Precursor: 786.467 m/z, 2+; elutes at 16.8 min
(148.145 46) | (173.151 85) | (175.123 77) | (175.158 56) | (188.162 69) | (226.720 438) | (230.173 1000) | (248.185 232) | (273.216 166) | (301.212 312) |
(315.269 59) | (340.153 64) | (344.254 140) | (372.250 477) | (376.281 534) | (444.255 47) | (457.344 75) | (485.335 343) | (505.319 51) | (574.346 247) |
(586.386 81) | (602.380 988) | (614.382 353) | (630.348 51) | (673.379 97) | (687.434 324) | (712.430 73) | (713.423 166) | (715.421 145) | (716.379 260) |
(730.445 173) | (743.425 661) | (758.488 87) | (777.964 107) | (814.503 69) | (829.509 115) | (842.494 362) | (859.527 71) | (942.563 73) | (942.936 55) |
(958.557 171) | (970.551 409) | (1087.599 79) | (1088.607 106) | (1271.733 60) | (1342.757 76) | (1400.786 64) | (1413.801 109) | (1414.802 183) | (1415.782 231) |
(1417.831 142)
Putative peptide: (tmt)-AAIEEVQPEK(tmt), very strong
Elemental formula: C64[13C]8H120N14[15N]2O22; Intensity explained: 67%; Backbone bonds with an ion: 8 of 9; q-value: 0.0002; Residues the ladder does not order: P8-E9
Peak annotations:
intact tag	230.173
a1	273.216
b1	301.212
a2	344.254
b2	372.250
y1	376.281
a3	457.344
b3	485.335
a4	586.386
y3	602.380
b4	614.382
y4-H2O	712.430
a5	715.421
y4	730.445
b5	743.425
a6	814.503
y5	829.509
b6	842.494
a7	942.563
y6	958.557
b7	970.551
y7	1087.599
y7 isotope	1088.607
y9	1271.733

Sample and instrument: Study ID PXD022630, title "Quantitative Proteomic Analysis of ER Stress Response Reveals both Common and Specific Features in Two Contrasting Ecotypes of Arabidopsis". This one is from Arabidopsis thaliana. The sample: material: whole seedlings. Proteins were digested with trypsin. Measured on Q Exactive (HCD).